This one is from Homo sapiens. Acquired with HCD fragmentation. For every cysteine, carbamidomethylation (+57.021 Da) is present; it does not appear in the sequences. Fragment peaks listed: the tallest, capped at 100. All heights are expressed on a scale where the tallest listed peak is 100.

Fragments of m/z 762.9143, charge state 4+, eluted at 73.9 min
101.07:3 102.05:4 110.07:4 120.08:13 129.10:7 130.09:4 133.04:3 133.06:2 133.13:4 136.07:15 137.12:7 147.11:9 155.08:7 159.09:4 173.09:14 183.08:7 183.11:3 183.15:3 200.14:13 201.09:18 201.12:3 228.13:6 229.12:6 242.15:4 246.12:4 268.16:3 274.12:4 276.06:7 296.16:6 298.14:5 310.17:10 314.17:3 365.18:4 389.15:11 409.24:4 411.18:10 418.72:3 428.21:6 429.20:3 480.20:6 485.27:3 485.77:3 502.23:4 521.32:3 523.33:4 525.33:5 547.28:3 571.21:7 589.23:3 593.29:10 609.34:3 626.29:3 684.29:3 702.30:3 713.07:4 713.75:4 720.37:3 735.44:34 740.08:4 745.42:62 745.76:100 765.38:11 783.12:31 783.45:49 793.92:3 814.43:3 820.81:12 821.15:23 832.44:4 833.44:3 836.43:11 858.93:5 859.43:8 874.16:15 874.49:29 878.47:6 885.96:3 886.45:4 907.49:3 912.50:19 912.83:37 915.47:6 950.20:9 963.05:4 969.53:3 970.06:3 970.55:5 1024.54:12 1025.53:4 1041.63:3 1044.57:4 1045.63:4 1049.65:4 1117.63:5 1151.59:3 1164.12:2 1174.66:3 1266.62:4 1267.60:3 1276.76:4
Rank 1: EALDCILPPTRPTDKPLRLPLQDVYK
Probability: 0.90
Elemental formula: C137H226N36O40S | Matched intensity: 67% | Backbone bonds with an ion: 12 of 25
Marked peaks: 147.11 is y1, 310.17 is y2, 409.24 is y3, 735.44 is y12^2+, 970.06 is y16^2+, 713.07 is y18^3+, 1117.63 is y19^2+, 745.42 is y19^3+, 783.12 is y20^3+, 820.81 is y21^3+, 874.16 is y22^3+, 912.50 is y23^3+, 950.20 is y24^3+, 201.09 is b2, 314.17 is b3, 429.20 is b4, 589.23 is b5, 702.30 is b6, 129.10 is y1-H2O, 130.09 is y1-NH3, 183.08 is b2-H2O, 296.16 is b3-H2O, 411.18 is b4-H2O, 571.21 is b5-H2O, 684.29 is b6-H2O, 102.05 is a1, 173.09 is a2, 389.15 is internal LDC, 502.23 is internal LDCI, 101.07 is imm Q, 133.04 is imm C(cam), 136.07 is imm Y, 745.76 is y19^3+ 13C, 783.45 is y20^3+ 13C, 821.15 is y21^3+ 13C, 874.49 is y22^3+ 13C, 912.83 is y23^3+ 13C, 970.55 is y16^2+ 13C